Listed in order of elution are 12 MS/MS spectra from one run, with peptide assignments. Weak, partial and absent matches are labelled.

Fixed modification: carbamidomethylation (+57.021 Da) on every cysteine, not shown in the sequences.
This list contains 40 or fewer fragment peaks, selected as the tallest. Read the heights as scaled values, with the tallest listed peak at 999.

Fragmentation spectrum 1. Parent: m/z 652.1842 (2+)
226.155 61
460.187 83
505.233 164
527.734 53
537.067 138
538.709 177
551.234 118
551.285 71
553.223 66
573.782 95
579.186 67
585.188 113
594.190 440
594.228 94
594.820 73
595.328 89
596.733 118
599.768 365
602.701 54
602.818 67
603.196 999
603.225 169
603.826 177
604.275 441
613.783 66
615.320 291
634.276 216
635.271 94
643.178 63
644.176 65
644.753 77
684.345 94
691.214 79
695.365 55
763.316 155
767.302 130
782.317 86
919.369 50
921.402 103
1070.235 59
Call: S[+79.9663]ESDS[+79.9663]SDSDSK
Certainty: speculative
Other contenders: S[+79.9663]ES[+79.9663]DSSDSDSK (speculative); S[+79.9663]ESDSS[+79.9663]DSDSK (speculative)
Localization is not certain.
Assigned peaks (top candidate):
226.155 61 ?
460.187 83 ?
505.233 164 ?
527.734 53 ?
537.067 138 ?
538.709 177 ?
551.234 118 y5
551.285 71 ?
553.223 66 ?
573.782 95 ?
579.186 67 ?
585.188 113 ?
594.190 440 ?
594.228 94 ?
594.820 73 ?
595.328 89 ?
596.733 118 ?
599.768 365 ?
602.701 54 ?
602.818 67 ?
603.196 999 parent-H3PO4²⁺
603.225 169 ?
603.826 177 ?
604.275 441 ?
613.783 66 ?
615.320 291 ?
634.276 216 ?
635.271 94 ?
643.178 63 parent-H2O²⁺
644.176 65 ?
644.753 77 ?
684.345 94 ?
691.214 79 ?
695.365 55 ?
763.316 155 ?
767.302 130 ?
782.317 86 ?
919.369 50 ?
921.402 103 ?
1070.235 59 b9

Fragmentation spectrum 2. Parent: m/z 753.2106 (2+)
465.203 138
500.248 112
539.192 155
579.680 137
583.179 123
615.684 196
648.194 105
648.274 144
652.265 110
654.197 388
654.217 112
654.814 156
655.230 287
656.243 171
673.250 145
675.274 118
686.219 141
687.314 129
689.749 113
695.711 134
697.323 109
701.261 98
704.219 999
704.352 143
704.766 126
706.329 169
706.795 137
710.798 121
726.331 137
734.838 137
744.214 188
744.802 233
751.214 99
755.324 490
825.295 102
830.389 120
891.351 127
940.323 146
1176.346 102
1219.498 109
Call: TMS[+79.9663]SDDEDCS[+79.9663]AK
Certainty: speculative
Other contenders: TMSS[+79.9663]DDEDCS[+79.9663]AK (speculative); T[+79.9663]MSSDDEDCS[+79.9663]AK (speculative); TMS[+79.9663]S[+79.9663]DDEDCSAK (speculative)
Localization is not certain.
Assigned peaks (top candidate):
465.203 138 ?
500.248 112 ?
539.192 155 ?
579.680 137 ?
583.179 123 ?
615.684 196 ?
648.194 105 ?
648.274 144 ?
652.265 110 ?
654.197 388 ?
654.217 112 ?
654.814 156 ?
655.230 287 ?
656.243 171 ?
673.250 145 ?
675.274 118 ?
686.219 141 ?
687.314 129 ?
689.749 113 ?
695.711 134 ?
697.323 109 ?
701.261 98 ?
704.219 999 parent-H3PO4²⁺
704.352 143 ?
704.766 126 ?
706.329 169 ?
706.795 137 ?
710.798 121 ?
726.331 137 ?
734.838 137 ?
744.214 188 parent-H2O²⁺
744.802 233 ?
751.214 99 ?
755.324 490 ?
825.295 102 ?
830.389 120 ?
891.351 127 ?
940.323 146 ?
1176.346 102 ?
1219.498 109 ?

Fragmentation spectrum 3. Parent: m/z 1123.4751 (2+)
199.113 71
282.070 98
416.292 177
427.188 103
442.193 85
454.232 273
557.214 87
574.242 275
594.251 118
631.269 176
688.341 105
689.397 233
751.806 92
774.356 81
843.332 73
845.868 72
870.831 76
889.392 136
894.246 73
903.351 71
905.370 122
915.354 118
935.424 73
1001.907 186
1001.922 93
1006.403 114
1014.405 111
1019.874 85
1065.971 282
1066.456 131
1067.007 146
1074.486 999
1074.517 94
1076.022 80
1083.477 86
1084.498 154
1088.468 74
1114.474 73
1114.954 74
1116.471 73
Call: KDSNELSDS[+79.9663]AGEEDSADLKR
Certainty: good
Mods: phosphorylation on S9
Precursor error: -1.2 ppm
Explained intensity: 41%
Taxon: Homo sapiens
Assigned peaks:
199.113 71 ?
282.070 98 ?
416.292 177 y3
427.188 103 b4-H2O
442.193 85 ?
454.232 273 ?
557.214 87 b5-NH3
574.242 275 b5
594.251 118 ?
631.269 176 ?
688.341 105 ?
689.397 233 y6
751.806 92 ?
774.356 81 b7
843.332 73 ?
845.868 72 ?
870.831 76 ?
889.392 136 b8
894.246 73 ?
903.351 71 ?
905.370 122 ?
915.354 118 ?
935.424 73 ?
1001.907 186 ?
1001.922 93 y18²⁺
1006.403 114 ?
1014.405 111 ?
1019.874 85 ?
1065.971 282 ?
1066.456 131 ?
1067.007 146 ?
1074.486 999 parent-H3PO4²⁺
1074.517 94 ?
1076.022 80 ?
1083.477 86 ?
1084.498 154 ?
1088.468 74 ?
1114.474 73 parent-H2O²⁺
1114.954 74 parent-NH3²⁺
1116.471 73 ?

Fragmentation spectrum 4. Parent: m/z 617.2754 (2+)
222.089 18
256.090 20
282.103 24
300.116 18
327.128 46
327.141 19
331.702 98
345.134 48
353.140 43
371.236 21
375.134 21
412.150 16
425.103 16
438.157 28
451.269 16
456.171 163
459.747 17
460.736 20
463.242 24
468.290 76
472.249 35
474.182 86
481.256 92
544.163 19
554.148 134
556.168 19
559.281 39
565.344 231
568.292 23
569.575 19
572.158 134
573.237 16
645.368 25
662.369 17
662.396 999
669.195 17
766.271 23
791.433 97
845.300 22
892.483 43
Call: SSS[+79.9663]TEPPPPVR
Certainty: fair
Other contenders: SS[+79.9663]STEPPPPVR (speculative); S[+79.9663]SSTEPPPPVR (speculative)
Localization is not certain.
Taxon: Homo sapiens
Assigned peaks (top candidate):
222.089 18 ?
256.090 20 ?
282.103 24 ?
300.116 18 ?
327.128 46 ?
327.141 19 ?
331.702 98 y6²⁺
345.134 48 b4-H3PO4
353.140 43 ?
371.236 21 y3
375.134 21 ?
412.150 16 ?
425.103 16 b4-H2O
438.157 28 ?
451.269 16 y4-NH3
456.171 163 ?
459.747 17 ?
460.736 20 ?
463.242 24 ?
468.290 76 y4
472.249 35 ?
474.182 86 b5-H3PO4
481.256 92 y9-H3PO4²⁺
544.163 19 a5
554.148 134 b5-H2O
556.168 19 ?
559.281 39 ?
565.344 231 y5
568.292 23 parent-H3PO4²⁺
569.575 19 ?
572.158 134 b5
573.237 16 ?
645.368 25 y6-NH3
662.369 17 ?
662.396 999 y6
669.195 17 ?
766.271 23 b7
791.433 97 y7
845.300 22 b8-H2O
892.483 43 y8

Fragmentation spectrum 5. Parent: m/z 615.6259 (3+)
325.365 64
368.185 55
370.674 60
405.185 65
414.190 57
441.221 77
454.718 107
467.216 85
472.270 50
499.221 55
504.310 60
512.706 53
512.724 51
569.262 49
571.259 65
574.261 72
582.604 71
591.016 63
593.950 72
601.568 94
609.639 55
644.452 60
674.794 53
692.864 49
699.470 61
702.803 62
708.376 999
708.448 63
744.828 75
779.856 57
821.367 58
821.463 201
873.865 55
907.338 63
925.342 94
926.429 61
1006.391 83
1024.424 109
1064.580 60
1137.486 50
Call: M[+15.9949]SKPGS[+79.9663]PGSVIPAQAHGK
Certainty: good
Mods: oxidation on M1 and phosphorylation on S6
Precursor error: -5.0 ppm
Explained intensity: 55%
Taxon: Homo sapiens
Assigned peaks:
325.365 64 ?
368.185 55 ?
370.674 60 b8-H3PO4²⁺
405.185 65 ?
414.190 57 b9-H3PO4²⁺
441.221 77 ?
454.718 107 ?
467.216 85 ?
472.270 50 ?
499.221 55 ?
504.310 60 ?
512.706 53 b10²⁺
512.724 51 ?
569.262 49 b11²⁺
571.259 65 ?
574.261 72 ?
582.604 71 ?
591.016 63 ?
593.950 72 ?
601.568 94 ?
609.639 55 ?
644.452 60 ?
674.794 53 ?
692.864 49 y15-H3PO4²⁺
699.470 61 ?
702.803 62 ?
708.376 999 y7
708.448 63 ?
744.828 75 ?
779.856 57 ?
821.367 58 b16²⁺
821.463 201 y8
873.865 55 ?
907.338 63 b9-H2O
925.342 94 b9
926.429 61 b10-H3PO4
1006.391 83 b10-H2O
1024.424 109 b10
1064.580 60 y11
1137.486 50 b11

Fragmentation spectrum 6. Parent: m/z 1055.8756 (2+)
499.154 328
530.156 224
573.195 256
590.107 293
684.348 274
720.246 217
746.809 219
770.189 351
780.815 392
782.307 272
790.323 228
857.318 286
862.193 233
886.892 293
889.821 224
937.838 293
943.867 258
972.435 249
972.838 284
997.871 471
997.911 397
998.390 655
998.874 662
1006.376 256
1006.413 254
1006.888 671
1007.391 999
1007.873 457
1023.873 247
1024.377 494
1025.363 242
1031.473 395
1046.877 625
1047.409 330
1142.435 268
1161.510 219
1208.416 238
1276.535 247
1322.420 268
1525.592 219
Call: M[+15.9949]ADTSS[+79.9663]M[+15.9949]DEDFESDYKK
Certainty: speculative
Other contenders: M[+15.9949]ADT[+79.9663]SSM[+15.9949]DEDFESDYKK (speculative); M[+15.9949]ADTS[+79.9663]SM[+15.9949]DEDFESDYKK (speculative)
Localization is not certain.
Assigned peaks (top candidate):
499.154 328 ?
530.156 224 ?
573.195 256 ?
590.107 293 ?
684.348 274 ?
720.246 217 ?
746.809 219 ?
770.189 351 ?
780.815 392 ?
782.307 272 ?
790.323 228 ?
857.318 286 ?
862.193 233 ?
886.892 293 ?
889.821 224 ?
937.838 293 y15-H2O²⁺
943.867 258 ?
972.435 249 ?
972.838 284 ?
997.871 471 ?
997.911 397 ?
998.390 655 ?
998.874 662 ?
1006.376 256 ?
1006.413 254 ?
1006.888 671 parent-H3PO4²⁺
1007.391 999 parent-H3PO4²⁺ isotope
1007.873 457 ?
1023.873 247 parent-CH4SO²⁺
1024.377 494 parent-CH4SO²⁺ isotope
1025.363 242 ?
1031.473 395 y8
1046.877 625 parent-H2O²⁺
1047.409 330 ?
1142.435 268 ?
1161.510 219 ?
1208.416 238 ?
1276.535 247 ?
1322.420 268 ?
1525.592 219 ?

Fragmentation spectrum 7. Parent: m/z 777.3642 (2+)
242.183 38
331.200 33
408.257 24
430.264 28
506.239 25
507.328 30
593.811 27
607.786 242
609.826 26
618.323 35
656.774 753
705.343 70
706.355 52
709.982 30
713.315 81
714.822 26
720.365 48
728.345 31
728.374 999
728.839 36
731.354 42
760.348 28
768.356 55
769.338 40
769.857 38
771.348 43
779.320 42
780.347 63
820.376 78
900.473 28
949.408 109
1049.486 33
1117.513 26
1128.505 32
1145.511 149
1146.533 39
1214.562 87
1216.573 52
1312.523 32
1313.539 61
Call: KIPS[+79.9663]VEDSLGEGSR
Certainty: firm
Mods: phosphorylation on S4
Precursor error: +0.3 ppm
Explained intensity: 73%
Taxon: Homo sapiens
Assigned peaks:
242.183 38 b2
331.200 33 ?
408.257 24 b4-H3PO4
430.264 28 ?
506.239 25 b4
507.328 30 b5-H3PO4
593.811 27 ?
607.786 242 y12-H3PO4²⁺
609.826 26 ?
618.323 35 y6
656.774 753 y12²⁺
705.343 70 y7
706.355 52 ?
709.982 30 ?
713.315 81 y13²⁺
714.822 26 ?
720.365 48 ?
728.345 31 ?
728.374 999 parent-H3PO4²⁺
728.839 36 ?
731.354 42 ?
760.348 28 ?
768.356 55 parent-H2O²⁺
769.338 40 ?
769.857 38 ?
771.348 43 ?
779.320 42 ?
780.347 63 ?
820.376 78 y8
900.473 28 ?
949.408 109 y9
1049.486 33 b9
1117.513 26 y11-H3PO4
1128.505 32 ?
1145.511 149 ?
1146.533 39 ?
1214.562 87 y12-H3PO4
1216.573 52 ?
1312.523 32 y12
1313.539 61 ?

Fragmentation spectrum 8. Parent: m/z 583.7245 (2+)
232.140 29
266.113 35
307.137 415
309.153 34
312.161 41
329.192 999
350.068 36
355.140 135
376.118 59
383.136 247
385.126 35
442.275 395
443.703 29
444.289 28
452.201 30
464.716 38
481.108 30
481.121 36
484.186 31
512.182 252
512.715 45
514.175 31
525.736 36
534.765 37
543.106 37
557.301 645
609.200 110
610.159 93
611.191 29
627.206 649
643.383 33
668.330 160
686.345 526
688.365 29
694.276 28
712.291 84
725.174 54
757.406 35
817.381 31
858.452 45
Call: [-17.0265]-QAS[+79.9663]MEDIPGR
Certainty: firm
Mods: cyclisation to pyroglutamate on the N-terminus and phosphorylation on S3
Precursor error: -11.2 ppm
Explained intensity: 75%
Taxon: Homo sapiens
Assigned peaks:
232.140 29 y2
266.113 35 ?
307.137 415 ?
309.153 34 ?
312.161 41 y3-NH3
329.192 999 y3
350.068 36 ?
355.140 135 ?
376.118 59 internal-MED
383.136 247 b4-H3PO4
385.126 35 ?
442.275 395 y4
443.703 29 y8-H3PO4²⁺
444.289 28 ?
452.201 30 ?
464.716 38 ?
481.108 30 ?
481.121 36 b4
484.186 31 y8-NH3²⁺
512.182 252 b5-H3PO4
512.715 45 ?
514.175 31 ?
525.736 36 ?
534.765 37 ?
543.106 37 ?
557.301 645 y5
609.200 110 ?
610.159 93 b5
611.191 29 ?
627.206 649 b6-H3PO4
643.383 33 ?
668.330 160 y6-H2O
686.345 526 y6
688.365 29 ?
694.276 28 ?
712.291 84 ?
725.174 54 b6
757.406 35 ?
817.381 31 y7
858.452 45 ?

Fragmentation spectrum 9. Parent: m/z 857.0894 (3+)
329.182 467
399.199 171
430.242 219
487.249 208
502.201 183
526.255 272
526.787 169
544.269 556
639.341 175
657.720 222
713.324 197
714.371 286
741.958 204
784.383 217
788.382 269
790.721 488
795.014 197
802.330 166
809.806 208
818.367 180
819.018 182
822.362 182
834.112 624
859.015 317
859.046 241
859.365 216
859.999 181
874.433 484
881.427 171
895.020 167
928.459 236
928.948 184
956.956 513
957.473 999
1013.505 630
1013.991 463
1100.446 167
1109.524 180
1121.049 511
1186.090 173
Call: TVQSQIGPPLTDSRPLGS[+79.9663]PPNATR
Certainty: tentative
Assigned peaks:
329.182 467 b3
399.199 171 ?
430.242 219 ?
487.249 208 ?
502.201 183 ?
526.255 272 b5-H2O
526.787 169 ?
544.269 556 b5
639.341 175 b6-H2O
657.720 222 ?
713.324 197 ?
714.371 286 b7
741.958 204 ?
784.383 217 ?
788.382 269 ?
790.721 488 ?
795.014 197 ?
802.330 166 ?
809.806 208 ?
818.367 180 ?
819.018 182 ?
822.362 182 y7
834.112 624 ?
859.015 317 ?
859.046 241 ?
859.365 216 ?
859.999 181 ?
874.433 484 ?
881.427 171 ?
895.020 167 ?
928.459 236 y17²⁺
928.948 184 ?
956.956 513 y18²⁺
957.473 999 ?
1013.505 630 y19²⁺
1013.991 463 ?
1100.446 167 ?
1109.524 180 ?
1121.049 511 y21²⁺
1186.090 173 ?

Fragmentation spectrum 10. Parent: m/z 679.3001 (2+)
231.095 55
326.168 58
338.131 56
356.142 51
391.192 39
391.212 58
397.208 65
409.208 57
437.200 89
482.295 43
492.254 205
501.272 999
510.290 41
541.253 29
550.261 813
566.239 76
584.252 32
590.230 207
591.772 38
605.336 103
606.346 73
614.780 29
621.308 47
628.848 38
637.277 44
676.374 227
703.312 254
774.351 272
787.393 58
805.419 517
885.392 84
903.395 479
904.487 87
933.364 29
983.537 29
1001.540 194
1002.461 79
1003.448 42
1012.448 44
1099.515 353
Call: EEPVEALTFS[+79.9663]R
Certainty: good
Other contenders: EEPVEALT[+79.9663]FSR (speculative)
Localization is not certain.
Mods: phosphorylation on S10
Precursor error: -7.8 ppm
Explained intensity: 91%
Taxon: Homo sapiens
Assigned peaks (top candidate):
231.095 55 a2
326.168 58 internal-EPV
338.131 56 b3-H2O
356.142 51 b3
391.192 39 ?
391.212 58 y3-H3PO4
397.208 65 internal-PVEA
409.208 57 ?
437.200 89 b4-H2O
482.295 43 ?
492.254 205 y4-H3PO4
501.272 999 y9-H3PO4²⁺
510.290 41 internal-PVEAL
541.253 29 y9-H2O²⁺
550.261 813 y9²⁺
566.239 76 b5-H2O
584.252 32 b5
590.230 207 y4
591.772 38 ?
605.336 103 y5-H3PO4
606.346 73 ?
614.780 29 y10²⁺
621.308 47 ?
628.848 38 ?
637.277 44 b6-H2O
676.374 227 y6-H3PO4
703.312 254 y5
774.351 272 y6
787.393 58 ?
805.419 517 y7-H3PO4
885.392 84 y7-H2O
903.395 479 y7
904.487 87 y8-H3PO4
933.364 29 ?
983.537 29 ?
1001.540 194 y9-H3PO4
1002.461 79 y8
1003.448 42 ?
1012.448 44 ?
1099.515 353 y9

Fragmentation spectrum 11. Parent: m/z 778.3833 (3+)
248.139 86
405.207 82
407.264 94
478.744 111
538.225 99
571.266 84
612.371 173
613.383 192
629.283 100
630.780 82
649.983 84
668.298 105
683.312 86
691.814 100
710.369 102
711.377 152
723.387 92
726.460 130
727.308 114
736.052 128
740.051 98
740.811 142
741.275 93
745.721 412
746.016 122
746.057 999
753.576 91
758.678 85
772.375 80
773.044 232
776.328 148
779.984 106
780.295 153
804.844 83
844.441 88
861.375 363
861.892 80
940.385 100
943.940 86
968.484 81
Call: GWRPS[+79.9663]SREDSLEAGLPLQVR
Certainty: speculative
Other contenders: GWRPSS[+79.9663]REDSLEAGLPLQVR (speculative); GWRPSSREDS[+79.9663]LEAGLPLQVR (speculative)
Localization is not certain.
Taxon: Homo sapiens
Assigned peaks (top candidate):
248.139 86 ?
405.207 82 b7-H3PO4²⁺
407.264 94 ?
478.744 111 ?
538.225 99 ?
571.266 84 ?
612.371 173 y5
613.383 192 ?
629.283 100 ?
630.780 82 ?
649.983 84 ?
668.298 105 ?
683.312 86 ?
691.814 100 b12-H3PO4²⁺
710.369 102 ?
711.377 152 ?
723.387 92 ?
726.460 130 ?
727.308 114 ?
736.052 128 ?
740.051 98 ?
740.811 142 b12²⁺
741.275 93 ?
745.721 412 parent-H3PO4³⁺
746.016 122 ?
746.057 999 parent-H3PO4³⁺ isotope
753.576 91 ?
758.678 85 ?
772.375 80 parent-H2O³⁺
773.044 232 ?
776.328 148 b13²⁺
779.984 106 ?
780.295 153 ?
804.844 83 b14²⁺
844.441 88 ?
861.375 363 b15²⁺
861.892 80 ?
940.385 100 ?
943.940 86 ?
968.484 81 ?

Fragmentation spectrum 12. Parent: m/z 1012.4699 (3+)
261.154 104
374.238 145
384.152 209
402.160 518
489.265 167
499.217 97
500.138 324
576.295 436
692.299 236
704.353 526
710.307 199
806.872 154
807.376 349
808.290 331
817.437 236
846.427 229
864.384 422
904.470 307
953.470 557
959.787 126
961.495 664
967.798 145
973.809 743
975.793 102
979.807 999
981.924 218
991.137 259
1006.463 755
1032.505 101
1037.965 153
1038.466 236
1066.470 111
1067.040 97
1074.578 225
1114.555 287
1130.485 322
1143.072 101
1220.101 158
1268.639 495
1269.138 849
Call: TGSSS[+79.9663]PPGGPPKPGSQLDSM[+15.9949]LGSLQSDLNK
Certainty: speculative
Other contenders: T[+79.9663]GSSSPPGGPPKPGSQLDSM[+15.9949]LGSLQSDLNK (speculative); TGS[+79.9663]SSPPGGPPKPGSQLDSM[+15.9949]LGSLQSDLNK (speculative); TGSS[+79.9663]SPPGGPPKPGSQLDSM[+15.9949]LGSLQSDLNK (speculative)
Localization is not certain.
Taxon: Homo sapiens
Assigned peaks (top candidate):
261.154 104 y2
374.238 145 y3
384.152 209 ?
402.160 518 b5-H3PO4
489.265 167 y4
499.217 97 b6-H3PO4
500.138 324 b5
576.295 436 y5
692.299 236 ?
704.353 526 y6
710.307 199 b9-H3PO4
806.872 154 b17²⁺
807.376 349 ?
808.290 331 b9
817.437 236 y7
846.427 229 ?
864.384 422 b18²⁺
904.470 307 y8
953.470 557 y18²⁺
959.787 126 y28³⁺
961.495 664 y9
967.798 145 ?
973.809 743 ?
975.793 102 ?
979.807 999 parent-H3PO4³⁺
981.924 218 ?
991.137 259 parent-CH4SO³⁺
1006.463 755 parent-H2O³⁺
1032.505 101 b12-H3PO4
1037.965 153 b21²⁺
1038.466 236 b21²⁺ isotope
1066.470 111 b22²⁺
1067.040 97 ?
1074.578 225 y10
1114.555 287 y21²⁺
1130.485 322 b12
1143.072 101 y22²⁺
1220.101 158 y24²⁺
1268.639 495 y25²⁺
1269.138 849 y25²⁺ isotope

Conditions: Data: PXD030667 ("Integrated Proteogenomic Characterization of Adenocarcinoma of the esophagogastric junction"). Sample species: Homo sapiens. Protease: trypsin. These spectra were measured on autoflex.